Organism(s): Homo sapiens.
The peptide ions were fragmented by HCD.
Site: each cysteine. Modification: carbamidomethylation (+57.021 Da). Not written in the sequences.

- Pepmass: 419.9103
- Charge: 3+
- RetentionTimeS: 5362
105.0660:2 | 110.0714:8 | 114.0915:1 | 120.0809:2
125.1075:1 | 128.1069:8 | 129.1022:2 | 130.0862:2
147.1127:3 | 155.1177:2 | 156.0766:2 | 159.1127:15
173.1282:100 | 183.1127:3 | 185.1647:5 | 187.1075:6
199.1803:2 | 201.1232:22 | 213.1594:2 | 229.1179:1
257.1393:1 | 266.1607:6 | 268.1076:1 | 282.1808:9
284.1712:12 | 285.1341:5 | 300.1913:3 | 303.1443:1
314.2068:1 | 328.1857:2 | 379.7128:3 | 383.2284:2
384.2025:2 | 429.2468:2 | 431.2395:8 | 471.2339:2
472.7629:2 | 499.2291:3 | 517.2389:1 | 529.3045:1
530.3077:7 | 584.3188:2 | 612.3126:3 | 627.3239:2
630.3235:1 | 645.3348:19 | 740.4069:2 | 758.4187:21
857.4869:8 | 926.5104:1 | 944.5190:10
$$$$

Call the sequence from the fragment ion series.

The neutral mass is 1256.709 Da for the 3+ precursor at m/z 419.9103.

y ions read from the C-terminal end; the starting point is water plus a proton (19.018):
y1 147.1127: +128.0949 = K
y2 284.1712: +137.0585 = H
y3 431.2395: +147.0683 = F
y4 530.3077: +99.0682 = V
y5 645.3348: +115.0271 = D
y6 758.4187: +113.0839 = L/I
y7 857.4869: +99.0682 = V
y8 944.5190: +87.0321 = S
What is left from the last y ion to MH+: 313.20 = an unread stretch

We read the b series from the N-terminus, starting from a proton (1.007):
b2 201.1232: +200.1159 = perhaps L/I + S, or T + V (order unknown)
b3 314.2068: +113.0836 = L/I

Result: <gap 200.1159>LSVLDVFHK, incomplete where a mass is shown. Leu and Ile weigh the same, so both are written L.

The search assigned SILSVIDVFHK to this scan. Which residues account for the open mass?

200.1159 Da is SI, whose residues add up to 200.116.
Whole peptide: calculated 1256.713 Da, measured 1256.709.

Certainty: 99%
Peak labels: 173.1282: a(2), 201.1232: b(2), 758.4187: y(6), 645.3348: y(5), 159.1127: internal SV-CO, 284.1712: y(2), 944.5190: y(8), 282.1808: internal LSV-H2O, 857.4869: y(7), 110.0714: imm. H, 431.2395: y(3), 530.3077: y(4), 266.1607: y(2)-H2O, 187.1075: internal SV, 285.1341: internal FH, 185.1647: internal VI-CO, 379.7128: y(6) 2+, 147.1127: y(1), 499.2291: internal DVFH, 300.1913: internal LSV, 183.1127: b(2)-H2O, 429.2468: y(7) 2+, 383.2284: b(4)-H2O, 129.1022: y(1)-H2O, 120.0809: imm. F, 328.1857: internal VID, 472.7629: y(8) 2+, 384.2025: internal VFH, 627.3239: y(5)-H2O, 130.0862: y(1)-NH3, 740.4069: y(6)-H2O, 213.1594: internal VI, 257.1393: internal FH-CO, 229.1179: internal ID, 529.3045: y(9) 2+, 926.5104: y(8)-H2O, 314.2068: b(3)